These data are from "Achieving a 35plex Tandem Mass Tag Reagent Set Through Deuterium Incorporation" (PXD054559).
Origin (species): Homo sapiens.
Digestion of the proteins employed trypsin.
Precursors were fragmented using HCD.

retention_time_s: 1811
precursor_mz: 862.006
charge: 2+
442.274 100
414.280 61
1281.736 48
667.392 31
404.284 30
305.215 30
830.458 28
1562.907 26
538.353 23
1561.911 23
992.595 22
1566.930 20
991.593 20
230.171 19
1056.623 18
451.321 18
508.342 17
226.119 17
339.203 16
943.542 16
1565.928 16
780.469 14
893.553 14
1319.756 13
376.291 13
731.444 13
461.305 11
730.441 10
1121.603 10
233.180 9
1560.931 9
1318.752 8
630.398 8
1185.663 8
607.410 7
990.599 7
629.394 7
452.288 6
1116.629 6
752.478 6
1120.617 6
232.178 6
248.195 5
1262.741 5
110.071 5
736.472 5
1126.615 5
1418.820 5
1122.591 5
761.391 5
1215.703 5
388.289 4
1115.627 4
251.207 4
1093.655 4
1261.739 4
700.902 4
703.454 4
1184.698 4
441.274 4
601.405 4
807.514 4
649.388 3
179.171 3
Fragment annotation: b(1) 442.274; a(1) 414.280; y(8) 1281.736; b(3) 667.392; intact tag 305.215; y(4) 830.458; y(2) 538.353; b(6) 1056.623; y(1) 451.321; internal PQ 226.119; internal PQL 339.203; y(5) 943.542; b(4) 780.469; b(5) 893.553; b(7) 1185.663; internal PQLL 452.288; a(4) 752.478; imm. H 110.071; y(3)-H2O 649.388
Candidate: [TMTpro]-HPQLLYESK[TMTpro]
Estimated probability: 99%
Modified residues: a TMTpro tag on the N-terminus and a TMTpro tag on K9; Molecular formula: C67[13C]14H129N15[15N]4O21; Intensity explained: 52%